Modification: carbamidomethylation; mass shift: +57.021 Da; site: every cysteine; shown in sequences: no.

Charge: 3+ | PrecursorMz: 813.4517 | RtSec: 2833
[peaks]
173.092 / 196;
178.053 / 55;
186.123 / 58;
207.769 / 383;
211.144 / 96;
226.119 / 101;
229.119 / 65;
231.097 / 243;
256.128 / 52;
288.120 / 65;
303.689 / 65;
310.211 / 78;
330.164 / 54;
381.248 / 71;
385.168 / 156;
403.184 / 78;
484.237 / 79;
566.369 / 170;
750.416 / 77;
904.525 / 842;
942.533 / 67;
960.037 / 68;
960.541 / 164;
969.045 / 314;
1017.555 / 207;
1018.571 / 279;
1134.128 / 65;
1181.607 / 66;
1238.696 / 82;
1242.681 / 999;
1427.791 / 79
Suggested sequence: TATEVEPLVAGKPQPLLFETAAR (prob. 0.90)
Molecular formula: C110H180N28O34; Matched intensity: 83%; Backbone bonds with an ion: 7 of 22; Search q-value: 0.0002; Source protein: HAD family hydrolase (RAM_30920, A0A9R0P1V8); Stretches of unproven order: T1-A2, T3-E4, P7-A10, G11-K12, P13-Q14, P15-R23
Annotation:
- 173.092: b_2
- 186.123: int GK
- 211.144: int PL
- 226.119: int PQ
- 229.119: int EV
- 231.097: int TE
- 256.128: b_3-H2O
- 310.211: int PLV
- 330.164: int TEV
- 381.248: int PLVA
- 385.168: b_4-H2O
- 403.184: b_4
- 484.237: b_5-H2O
- 566.369: int PLVAGK
- 904.525: y_17^2
- 960.037: y_18-H2O^2
- 960.541: y_18-NH3^2
- 969.045: y_18^2
- 1017.555: y_9
- 1018.571: y_19^2
- 1242.681: y_11
- 1427.791: y_13

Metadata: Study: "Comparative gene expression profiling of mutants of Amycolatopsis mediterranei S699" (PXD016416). Source organism: Amycolatopsis mediterranei S699. Cleaved with trypsin. Instrument = Q Exactive.